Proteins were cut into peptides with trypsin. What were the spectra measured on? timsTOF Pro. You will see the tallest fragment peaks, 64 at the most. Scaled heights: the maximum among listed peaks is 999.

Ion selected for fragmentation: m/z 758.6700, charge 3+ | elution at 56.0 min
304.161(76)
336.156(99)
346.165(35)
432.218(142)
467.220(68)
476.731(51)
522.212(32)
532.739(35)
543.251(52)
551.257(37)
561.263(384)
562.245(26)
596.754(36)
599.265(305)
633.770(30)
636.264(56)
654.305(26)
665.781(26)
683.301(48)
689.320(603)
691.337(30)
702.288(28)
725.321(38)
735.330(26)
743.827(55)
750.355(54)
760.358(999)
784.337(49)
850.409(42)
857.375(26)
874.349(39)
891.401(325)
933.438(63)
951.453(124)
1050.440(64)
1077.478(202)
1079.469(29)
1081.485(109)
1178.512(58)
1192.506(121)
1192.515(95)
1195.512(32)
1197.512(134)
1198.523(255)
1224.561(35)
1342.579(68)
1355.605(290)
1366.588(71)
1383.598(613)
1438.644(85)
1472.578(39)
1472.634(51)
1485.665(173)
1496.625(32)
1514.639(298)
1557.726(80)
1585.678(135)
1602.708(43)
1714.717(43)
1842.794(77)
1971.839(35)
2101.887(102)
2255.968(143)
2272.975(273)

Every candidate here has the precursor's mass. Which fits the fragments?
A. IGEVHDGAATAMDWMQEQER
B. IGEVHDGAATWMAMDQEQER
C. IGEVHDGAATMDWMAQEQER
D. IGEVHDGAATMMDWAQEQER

C.

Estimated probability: 0.99
Labelled peaks: 304.161 = y2; 336.156 = y5-H2O^2; 432.218 = y3; 467.220 = b10-H2O^2; 532.739 = b11-H2O^2; 543.251 = y4-H2O; 561.263 = y4; 596.754 = y9^2; 599.265 = b12^2; 683.301 = b13-H2O^2; 689.320 = y5; 760.358 = y6; 784.337 = b15-H2O^2; 850.409 = b9; 857.375 = b16^2; 891.401 = y7; 933.438 = b10-H2O; 951.453 = b10; 1050.440 = b19^2; 1077.478 = y8; 1192.506 = y9; 1197.512 = b12; 1355.605 = a13; 1383.598 = b13; 1496.625 = b14-H2O; 1514.639 = b14; 1585.678 = b15; 1842.794 = b17